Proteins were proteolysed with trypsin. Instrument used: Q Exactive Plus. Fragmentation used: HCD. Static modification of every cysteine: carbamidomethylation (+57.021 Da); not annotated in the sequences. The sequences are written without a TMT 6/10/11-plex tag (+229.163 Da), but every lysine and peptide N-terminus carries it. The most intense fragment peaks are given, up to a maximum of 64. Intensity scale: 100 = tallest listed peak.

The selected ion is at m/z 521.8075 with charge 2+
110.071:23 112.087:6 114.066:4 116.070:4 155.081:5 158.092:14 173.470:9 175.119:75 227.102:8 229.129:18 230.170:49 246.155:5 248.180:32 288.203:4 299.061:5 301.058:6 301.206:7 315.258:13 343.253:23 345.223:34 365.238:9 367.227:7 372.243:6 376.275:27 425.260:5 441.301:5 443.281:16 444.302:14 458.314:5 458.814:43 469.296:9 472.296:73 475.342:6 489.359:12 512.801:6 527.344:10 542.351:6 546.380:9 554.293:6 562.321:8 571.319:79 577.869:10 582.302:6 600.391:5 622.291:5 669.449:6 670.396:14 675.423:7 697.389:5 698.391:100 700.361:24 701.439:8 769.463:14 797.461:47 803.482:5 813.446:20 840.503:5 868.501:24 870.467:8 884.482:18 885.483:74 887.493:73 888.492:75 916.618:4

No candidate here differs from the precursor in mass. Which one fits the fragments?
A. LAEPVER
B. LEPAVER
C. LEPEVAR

Option C: LEPEVAR. b and y ion matches: 4 for A, 6 for B and 10 for C.

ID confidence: fairly confident, 95%
Peak assignments: 112.087: imm(R-NH3), 158.092: y1-NH3, 175.119: y1, 227.102: internal-EP, 229.129: y2-NH3, 230.170: intact tag, 246.155: y2, 315.258: a1, 343.253: b1, 345.223: y3, 444.302: a2, 472.296: b2, 512.801: precursor-H2O^2, 554.293: y5-NH3, 571.319: y5, 670.396: a4, 698.391: b4, 700.361: y6, 769.463: a5, 797.461: b5, 840.503: a6, 868.501: b6